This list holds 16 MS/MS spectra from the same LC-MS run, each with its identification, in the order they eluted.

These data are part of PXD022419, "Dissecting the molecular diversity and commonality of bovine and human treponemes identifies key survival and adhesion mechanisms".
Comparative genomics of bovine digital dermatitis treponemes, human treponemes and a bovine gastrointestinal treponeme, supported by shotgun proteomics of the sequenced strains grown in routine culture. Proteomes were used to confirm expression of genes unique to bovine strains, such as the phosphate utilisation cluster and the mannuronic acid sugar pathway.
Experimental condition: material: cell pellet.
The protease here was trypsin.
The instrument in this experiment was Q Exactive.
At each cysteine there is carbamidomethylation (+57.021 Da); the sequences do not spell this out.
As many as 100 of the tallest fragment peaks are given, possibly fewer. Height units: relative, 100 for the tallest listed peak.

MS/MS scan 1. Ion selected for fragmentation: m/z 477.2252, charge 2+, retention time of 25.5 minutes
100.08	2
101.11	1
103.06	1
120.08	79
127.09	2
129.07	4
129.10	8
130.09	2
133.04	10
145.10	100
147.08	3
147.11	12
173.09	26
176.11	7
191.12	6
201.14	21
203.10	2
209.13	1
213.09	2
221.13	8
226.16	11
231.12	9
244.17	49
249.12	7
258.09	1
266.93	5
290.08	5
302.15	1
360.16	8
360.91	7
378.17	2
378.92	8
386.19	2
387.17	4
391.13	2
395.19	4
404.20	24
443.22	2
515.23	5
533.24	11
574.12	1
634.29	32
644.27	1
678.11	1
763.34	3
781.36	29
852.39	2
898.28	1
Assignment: TAFTECPK
How sure: 99%
Ion assignments: 101.11 (K immonium), 120.08 (F immonium), 129.10 (y1-H2O), 130.09 (y1-NH3), 133.04 (C(cam) immonium), 145.10 (a2), 147.11 (y1), 173.09 (b2), 221.13 (internal FT-CO), 226.16 (y2-H2O), 231.12 (internal FT-H2O), 244.17 (y2), 249.12 (internal FT), 258.09 (internal CP), 290.08 (internal EC), 302.15 (b3-H2O), 360.16 (internal FTE-H2O), 378.17 (internal FTE), 386.19 (y3-H2O), 387.17 (y3-NH3), 391.13 (internal TEC), 404.20 (y3), 515.23 (y4-H2O), 533.24 (y4), 634.29 (y5), 763.34 (y6-H2O), 781.36 (y6), 852.39 (y7)

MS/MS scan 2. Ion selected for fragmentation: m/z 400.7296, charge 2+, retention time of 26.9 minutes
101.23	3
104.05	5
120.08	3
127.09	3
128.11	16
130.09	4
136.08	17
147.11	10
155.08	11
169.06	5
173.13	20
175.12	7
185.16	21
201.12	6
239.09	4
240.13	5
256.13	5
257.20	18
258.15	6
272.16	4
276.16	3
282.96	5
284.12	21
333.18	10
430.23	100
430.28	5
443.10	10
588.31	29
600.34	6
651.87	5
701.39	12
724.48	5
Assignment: VTGLPGEK
How sure: 99%
Ion assignments: 127.09 (internal PG-CO), 130.09 (y1-NH3), 147.11 (y1), 155.08 (internal PG), 173.13 (a2), 201.12 (b2), 240.13 (b3-H2O), 258.15 (b3), 272.16 (y5^2), 276.16 (y2), 284.12 (internal PGE), 333.18 (y3), 430.23 (y4), 600.34 (y6), 701.39 (y7)

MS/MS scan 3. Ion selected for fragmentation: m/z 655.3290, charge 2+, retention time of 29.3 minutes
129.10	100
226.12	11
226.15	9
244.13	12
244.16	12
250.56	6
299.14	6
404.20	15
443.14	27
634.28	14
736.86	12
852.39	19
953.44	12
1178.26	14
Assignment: IDKTAFTECPK
How sure: 99%
Ion assignments: 129.10 (y1-H2O), 226.15 (y2-H2O), 244.16 (y2), 404.20 (y3), 634.28 (y5), 852.39 (y7), 953.44 (y8)

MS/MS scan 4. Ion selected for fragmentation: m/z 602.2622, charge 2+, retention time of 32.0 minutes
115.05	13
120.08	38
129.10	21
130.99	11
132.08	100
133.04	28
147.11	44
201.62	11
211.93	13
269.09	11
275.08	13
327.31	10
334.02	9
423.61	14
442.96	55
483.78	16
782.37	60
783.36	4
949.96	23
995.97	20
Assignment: NCFSSCTSLK
How sure: 90%
Ion assignments: 120.08 (F immonium), 129.10 (y1-H2O), 133.04 (C(cam) immonium), 147.11 (y1), 275.08 (b2), 782.37 (y7)

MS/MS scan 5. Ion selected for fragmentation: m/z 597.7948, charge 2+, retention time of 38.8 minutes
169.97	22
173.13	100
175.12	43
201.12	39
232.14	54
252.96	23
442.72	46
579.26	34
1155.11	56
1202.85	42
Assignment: SLSNTIMTDGR
How sure: 90%
Ion assignments: 173.13 (a2), 175.12 (y1), 201.12 (b2), 232.14 (y2), 579.26 (y5)

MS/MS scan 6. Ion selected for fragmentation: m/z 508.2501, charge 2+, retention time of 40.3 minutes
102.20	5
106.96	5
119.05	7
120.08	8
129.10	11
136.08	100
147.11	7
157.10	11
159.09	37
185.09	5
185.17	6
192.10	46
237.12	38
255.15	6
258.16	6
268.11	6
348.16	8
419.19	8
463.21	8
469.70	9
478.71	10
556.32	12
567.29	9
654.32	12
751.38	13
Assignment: YTPSYAWK
How sure: 98%
Ion assignments: 129.10 (y1-H2O), 136.08 (Y immonium), 147.11 (y1), 157.10 (internal PS-CO), 159.09 (W immonium), 185.09 (internal PS), 237.12 (a2), 419.19 (internal PSYA), 567.29 (y4), 654.32 (y5), 751.38 (y6)

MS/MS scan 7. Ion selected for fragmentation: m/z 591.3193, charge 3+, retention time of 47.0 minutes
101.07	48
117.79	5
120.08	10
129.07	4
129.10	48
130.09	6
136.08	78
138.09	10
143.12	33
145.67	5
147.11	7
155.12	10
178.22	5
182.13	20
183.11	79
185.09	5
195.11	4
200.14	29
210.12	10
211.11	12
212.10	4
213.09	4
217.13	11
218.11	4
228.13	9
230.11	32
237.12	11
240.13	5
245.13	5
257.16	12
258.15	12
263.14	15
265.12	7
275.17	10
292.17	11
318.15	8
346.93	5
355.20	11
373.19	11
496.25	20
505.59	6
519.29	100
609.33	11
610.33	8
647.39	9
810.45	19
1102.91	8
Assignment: QVQTGIATYYKPFQK
How sure: 90%
Ion assignments: 101.07 (a1), 120.08 (F immonium), 129.10 (y1-H2O), 130.09 (y1-NH3), 136.08 (Y immonium), 138.09 (y2^2), 147.11 (y1), 200.14 (a2), 210.12 (b2-H2O), 211.11 (b2-NH3), 212.10 (internal QT-H2O), 217.13 (internal PF-CO), 228.13 (b2), 230.11 (internal QT), 237.12 (internal TY-CO), 245.13 (internal PF), 257.16 (y2-H2O), 258.15 (y2-NH3), 265.12 (internal TY), 275.17 (y2), 292.17 (internal YK), 373.19 (internal PFQ), 496.25 (b5-H2O), 519.29 (y4), 609.33 (b6-H2O), 610.33 (b6-NH3), 647.39 (y5), 810.45 (y6)

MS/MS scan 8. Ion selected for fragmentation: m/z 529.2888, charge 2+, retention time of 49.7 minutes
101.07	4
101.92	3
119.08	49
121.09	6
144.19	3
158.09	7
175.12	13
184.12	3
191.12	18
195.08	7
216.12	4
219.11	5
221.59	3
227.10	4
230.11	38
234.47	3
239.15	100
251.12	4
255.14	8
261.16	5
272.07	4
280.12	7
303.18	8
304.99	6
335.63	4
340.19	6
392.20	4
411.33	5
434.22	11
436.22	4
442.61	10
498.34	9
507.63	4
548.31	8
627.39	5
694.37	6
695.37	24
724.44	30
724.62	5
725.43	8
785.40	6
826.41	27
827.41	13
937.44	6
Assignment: FADPELLPR
How sure: 99%
Ion assignments: 158.09 (y1-NH3), 175.12 (y1), 191.12 (a2), 219.11 (b2), 255.14 (y2-NH3), 498.34 (y4), 627.39 (y5), 724.44 (y6)

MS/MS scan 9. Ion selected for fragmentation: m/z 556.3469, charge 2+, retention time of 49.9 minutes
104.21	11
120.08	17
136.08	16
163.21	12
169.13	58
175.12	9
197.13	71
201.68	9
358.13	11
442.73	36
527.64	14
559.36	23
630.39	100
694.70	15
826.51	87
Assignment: LTAPVAGTLLR
How sure: 90%
Ion assignments: 175.12 (y1), 197.13 (b2-H2O), 559.36 (y5), 630.39 (y6), 826.51 (y8)

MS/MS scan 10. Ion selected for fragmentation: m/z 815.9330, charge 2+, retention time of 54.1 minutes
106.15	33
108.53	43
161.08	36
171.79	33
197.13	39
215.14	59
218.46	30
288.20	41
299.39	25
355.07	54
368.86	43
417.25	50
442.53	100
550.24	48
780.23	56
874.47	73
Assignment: LTVQNNSPFNVEIR
How sure: 90%
Ion assignments: 197.13 (b2-H2O), 215.14 (b2), 288.20 (y2), 417.25 (y3), 874.47 (y7)

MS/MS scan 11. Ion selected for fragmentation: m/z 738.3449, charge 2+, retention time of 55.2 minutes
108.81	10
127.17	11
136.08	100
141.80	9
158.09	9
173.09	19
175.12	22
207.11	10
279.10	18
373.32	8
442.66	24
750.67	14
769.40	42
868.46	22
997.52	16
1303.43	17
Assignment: EAYDEVNVAYFR
How sure: 90%
Ion assignments: 136.08 (Y immonium), 158.09 (y1-NH3), 173.09 (a2), 175.12 (y1), 279.10 (internal YD), 769.40 (y6), 868.46 (y7), 997.52 (y8)

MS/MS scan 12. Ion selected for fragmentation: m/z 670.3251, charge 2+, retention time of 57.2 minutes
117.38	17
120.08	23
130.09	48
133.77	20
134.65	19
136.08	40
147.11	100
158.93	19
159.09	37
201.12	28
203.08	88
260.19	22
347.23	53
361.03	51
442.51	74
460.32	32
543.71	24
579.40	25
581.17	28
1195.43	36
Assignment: M[Oxidation]M[Oxidation]GDNIWISLK
How sure: 99%
Ion assignments: 130.09 (y1-NH3), 147.11 (y1), 159.09 (W immonium), 201.12 (internal IS), 260.19 (y2), 347.23 (y3), 460.32 (y4), 581.17 (b5)

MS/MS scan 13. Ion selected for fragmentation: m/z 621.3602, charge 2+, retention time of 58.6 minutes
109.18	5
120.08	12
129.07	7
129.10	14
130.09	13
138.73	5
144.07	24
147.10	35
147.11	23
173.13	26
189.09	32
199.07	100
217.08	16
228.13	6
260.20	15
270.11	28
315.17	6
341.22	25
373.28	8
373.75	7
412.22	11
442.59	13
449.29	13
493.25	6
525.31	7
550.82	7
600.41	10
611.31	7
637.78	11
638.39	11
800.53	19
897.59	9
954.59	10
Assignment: DTAGPSINILIK
How sure: 99%
Ion assignments: 129.07 (internal AG), 129.10 (y1-H2O), 130.09 (y1-NH3), 147.11 (y1), 189.09 (a2), 199.07 (b2-H2O), 217.08 (b2), 228.13 (internal IN), 260.20 (y2), 270.11 (b3-H2O), 315.17 (internal SIN), 341.22 (internal INI), 373.28 (y3), 412.22 (internal PSIN), 449.29 (y8^2), 525.31 (internal PSINI), 600.41 (y5), 800.53 (y7), 897.59 (y8), 954.59 (y9)

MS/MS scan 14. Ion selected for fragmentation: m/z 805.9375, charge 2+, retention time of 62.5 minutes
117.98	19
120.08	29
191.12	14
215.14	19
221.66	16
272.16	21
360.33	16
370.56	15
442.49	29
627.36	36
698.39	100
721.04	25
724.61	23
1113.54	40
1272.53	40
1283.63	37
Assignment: ITLGINWDAPQNIR
How sure: 90%
Ion assignments: 215.14 (b2), 272.16 (internal TLG), 627.36 (y5), 698.39 (y6), 1113.54 (y9), 1283.63 (y11)

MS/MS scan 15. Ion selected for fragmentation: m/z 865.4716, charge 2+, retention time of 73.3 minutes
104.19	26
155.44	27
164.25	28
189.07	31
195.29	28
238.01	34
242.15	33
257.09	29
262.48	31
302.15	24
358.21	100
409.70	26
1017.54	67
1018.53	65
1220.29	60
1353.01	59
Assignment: MGLQLGIPLFNTSPNK
How sure: 90%
Ion assignments: 189.07 (b2), 302.15 (b3), 358.21 (y3), 1017.54 (y9)

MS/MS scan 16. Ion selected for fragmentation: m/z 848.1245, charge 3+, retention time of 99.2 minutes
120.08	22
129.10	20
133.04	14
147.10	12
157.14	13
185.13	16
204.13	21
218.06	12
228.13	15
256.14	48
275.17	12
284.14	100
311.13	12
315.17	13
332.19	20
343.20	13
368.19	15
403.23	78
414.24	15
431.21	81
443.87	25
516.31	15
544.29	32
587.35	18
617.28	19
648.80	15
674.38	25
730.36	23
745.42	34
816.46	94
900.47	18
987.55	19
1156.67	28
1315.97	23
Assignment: ADPWFLLGVGVACGLGIAASAIAQGK
How sure: 90%
Ion assignments: 120.08 (F immonium), 129.10 (y1-H2O), 133.04 (C(cam) immonium), 157.14 (internal IA-CO), 185.13 (internal IA), 204.13 (y2), 218.06 (internal CG), 228.13 (internal GVA), 256.14 (internal PW-CO), 284.14 (internal PW), 315.17 (y3-NH3), 332.19 (y3), 343.20 (internal IAAS), 403.23 (y4), 431.21 (internal PWF), 516.31 (y5), 544.29 (internal PWFL), 587.35 (y6), 617.28 (b5), 674.38 (y7), 730.36 (b6), 745.42 (y8), 816.46 (y9), 900.47 (b8), 1156.67 (y13)